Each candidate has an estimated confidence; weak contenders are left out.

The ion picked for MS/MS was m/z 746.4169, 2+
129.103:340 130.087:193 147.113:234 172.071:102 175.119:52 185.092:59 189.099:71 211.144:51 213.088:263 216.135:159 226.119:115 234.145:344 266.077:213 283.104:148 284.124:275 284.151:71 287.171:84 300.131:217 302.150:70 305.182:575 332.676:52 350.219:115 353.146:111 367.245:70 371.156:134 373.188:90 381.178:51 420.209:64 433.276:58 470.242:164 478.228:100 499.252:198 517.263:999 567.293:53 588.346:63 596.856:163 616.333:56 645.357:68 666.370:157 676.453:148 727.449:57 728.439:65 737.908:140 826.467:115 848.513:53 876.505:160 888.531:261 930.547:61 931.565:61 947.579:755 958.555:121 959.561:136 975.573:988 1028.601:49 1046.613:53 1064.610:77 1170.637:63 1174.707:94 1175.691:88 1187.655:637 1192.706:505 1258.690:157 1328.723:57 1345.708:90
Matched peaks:
* 147.113 = y1
* 234.145 = y2
* 305.182 = y3
* 420.209 = y4
* 517.263 = y5
* 616.333 = y6
* 826.467 = y8
* 1192.706 = y11
* 596.856 = y11++
* 172.071 = b2
* 300.131 = b3
* 666.370 = b6
* 876.505 = b8
* 975.573 = b9
* 1187.655 = b11
* 1258.690 = b12
* 129.103 = y1-H2O
* 130.087 = y1-NH3
* 216.135 = y2-H2O
* 287.171 = y3-H2O
* 499.252 = y5-H2O
* 588.346 = y11-NH3++
* 283.104 = b3-NH3
* 958.555 = b9-NH3
* 1170.637 = b11-NH3
* 848.513 = a8
* 947.579 = a9
* 737.908 = parent-NH3++
* 185.092 = PD-CO internal
* 211.144 = PL internal
* 213.088 = PD internal
* 226.119 = QP internal
* 284.124 = PDA internal
* 367.245 = PLR internal
* 371.156 = PDAS internal
* 676.453 = PLRPLV internal
* 959.561 = b9-NH3 iso1
Ranking:
* NGQPLRPLVPDASK	secure, 99%
PTMs: none
Monoisotopic mass: 1490.8205 Da
Explained intensity: 79%
Bond coverage: 9 of 13
Source protein: PDZ and LIM domain protein 7 (PDLIM7, Q9NR12)
Observed mass: 1490.819 Da
Order not shown by the fragments: N1-G2, P4-R6, P7-L8

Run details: Origin (species): Homo sapiens. Fragmentation = HCD.